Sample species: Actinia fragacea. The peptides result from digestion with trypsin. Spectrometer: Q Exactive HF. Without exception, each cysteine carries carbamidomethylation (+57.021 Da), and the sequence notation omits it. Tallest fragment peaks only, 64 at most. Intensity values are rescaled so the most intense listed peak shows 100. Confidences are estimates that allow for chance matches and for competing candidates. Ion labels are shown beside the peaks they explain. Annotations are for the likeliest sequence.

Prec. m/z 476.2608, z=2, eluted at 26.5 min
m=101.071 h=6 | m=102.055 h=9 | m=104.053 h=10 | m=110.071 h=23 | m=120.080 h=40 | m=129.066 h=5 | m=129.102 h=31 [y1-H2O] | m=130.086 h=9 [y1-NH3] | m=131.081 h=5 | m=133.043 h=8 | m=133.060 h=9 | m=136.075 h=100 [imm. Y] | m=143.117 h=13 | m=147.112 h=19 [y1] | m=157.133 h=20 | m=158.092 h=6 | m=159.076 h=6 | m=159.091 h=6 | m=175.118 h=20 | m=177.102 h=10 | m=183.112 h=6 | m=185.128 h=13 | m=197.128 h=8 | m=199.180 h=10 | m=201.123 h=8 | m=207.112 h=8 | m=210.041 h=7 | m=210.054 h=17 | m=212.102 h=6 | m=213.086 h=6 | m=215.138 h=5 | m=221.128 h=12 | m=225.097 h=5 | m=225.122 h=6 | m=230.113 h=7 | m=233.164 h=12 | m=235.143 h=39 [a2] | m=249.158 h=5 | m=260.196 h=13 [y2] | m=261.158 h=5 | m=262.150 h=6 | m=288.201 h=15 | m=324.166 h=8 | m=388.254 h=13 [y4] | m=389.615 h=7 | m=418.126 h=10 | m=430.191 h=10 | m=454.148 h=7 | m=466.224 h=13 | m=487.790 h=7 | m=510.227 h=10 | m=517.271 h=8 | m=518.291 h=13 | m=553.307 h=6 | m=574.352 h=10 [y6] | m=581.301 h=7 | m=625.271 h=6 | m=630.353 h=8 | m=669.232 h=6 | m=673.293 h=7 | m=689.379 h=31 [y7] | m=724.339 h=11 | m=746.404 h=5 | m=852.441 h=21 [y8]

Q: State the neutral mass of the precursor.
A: Applying (m/z − 1.00728) × 2 yields 950.507 Da.

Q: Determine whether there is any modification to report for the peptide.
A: The answer is no.

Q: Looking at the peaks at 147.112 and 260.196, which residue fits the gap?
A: With a residue mass of 113.084, leucine or isoleucine (L/I) matches the gap of 113.084.

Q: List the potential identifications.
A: VYDSVGALK
P(correct): 99%

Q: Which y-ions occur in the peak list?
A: y1, y2, y4, y6, y7 and y8.

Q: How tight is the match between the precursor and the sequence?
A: That is an error of -0.3 ppm, since the calculated m/z is 476.2609.